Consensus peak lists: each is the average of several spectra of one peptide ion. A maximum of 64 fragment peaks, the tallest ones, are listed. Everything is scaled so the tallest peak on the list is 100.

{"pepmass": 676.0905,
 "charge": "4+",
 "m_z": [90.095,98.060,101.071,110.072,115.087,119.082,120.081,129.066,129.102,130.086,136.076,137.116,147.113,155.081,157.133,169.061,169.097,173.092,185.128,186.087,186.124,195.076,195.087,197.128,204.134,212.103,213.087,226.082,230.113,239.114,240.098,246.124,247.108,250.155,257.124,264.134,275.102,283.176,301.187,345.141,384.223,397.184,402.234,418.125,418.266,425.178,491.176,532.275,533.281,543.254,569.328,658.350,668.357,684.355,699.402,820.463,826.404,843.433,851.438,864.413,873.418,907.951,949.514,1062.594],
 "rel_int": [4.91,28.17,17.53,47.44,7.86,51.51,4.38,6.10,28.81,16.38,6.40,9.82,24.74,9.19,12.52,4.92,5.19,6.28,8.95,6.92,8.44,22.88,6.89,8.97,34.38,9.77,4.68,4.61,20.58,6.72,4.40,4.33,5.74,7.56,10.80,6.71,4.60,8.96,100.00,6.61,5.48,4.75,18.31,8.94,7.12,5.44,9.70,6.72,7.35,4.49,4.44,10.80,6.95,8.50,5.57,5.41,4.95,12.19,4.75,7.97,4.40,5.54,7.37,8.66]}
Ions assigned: y1 (147.113), y2 (204.134), y3 (301.187), y6 (658.350), y8 (843.433), b2 (230.113), b3 (345.141), b17++ (873.418), y1-H2O (129.102), y1-NH3 (130.086), y2-H2O (186.124), y3-H2O (283.176), y8-NH3 (826.404), b2-H2O (212.103), b2-NH3 (213.087), b17-H2O++ (864.413), internal DATH (425.178), immonium Q (101.071), immonium H (110.072)
Ranked matches: {"TQDATHGNSLSHRVPGSIGQNQT[+14.0157]PGK": "90%"}
Explained intensity: 48% | Bonds covered: 8 of 25 | Protein match: Large ribosomal subunit protein uL3 (rplC, P60438) | Stretches of unproven order: T1-Q2, A4-S17, G19-Q20, N21-T23

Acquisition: The sample was prepared from Escherichia coli. Spectra were acquired by HCD fragmentation.